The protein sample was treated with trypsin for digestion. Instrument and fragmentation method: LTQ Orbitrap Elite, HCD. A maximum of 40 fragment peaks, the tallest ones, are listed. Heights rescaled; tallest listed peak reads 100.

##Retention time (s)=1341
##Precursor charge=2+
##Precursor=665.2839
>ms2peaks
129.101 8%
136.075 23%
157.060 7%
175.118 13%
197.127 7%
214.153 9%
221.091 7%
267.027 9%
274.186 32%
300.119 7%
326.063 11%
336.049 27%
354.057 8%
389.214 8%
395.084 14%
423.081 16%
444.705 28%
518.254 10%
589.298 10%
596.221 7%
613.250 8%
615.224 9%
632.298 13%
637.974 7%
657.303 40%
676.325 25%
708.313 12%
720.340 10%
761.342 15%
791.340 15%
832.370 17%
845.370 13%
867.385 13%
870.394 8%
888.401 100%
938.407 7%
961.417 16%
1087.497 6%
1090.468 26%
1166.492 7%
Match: YGGNAM(+15.99)ESDELK (confidence 90%)
Calculated mass: 1328.5554 Da | Bonds covered: 4 of 11 | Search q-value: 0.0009 | Neutral mass: 1328.553 Da | Order not fixed by the main ion series: G3-N4, A5-M6, E7-K12
Marked peaks:
- y_6, 720.340
- y_8 +AM(+15.99), 938.407
- y_11 +GGN, 1166.492
- b_2 +YG, 221.091
- y_1-H2O, 129.101
- Imm-Y, 136.075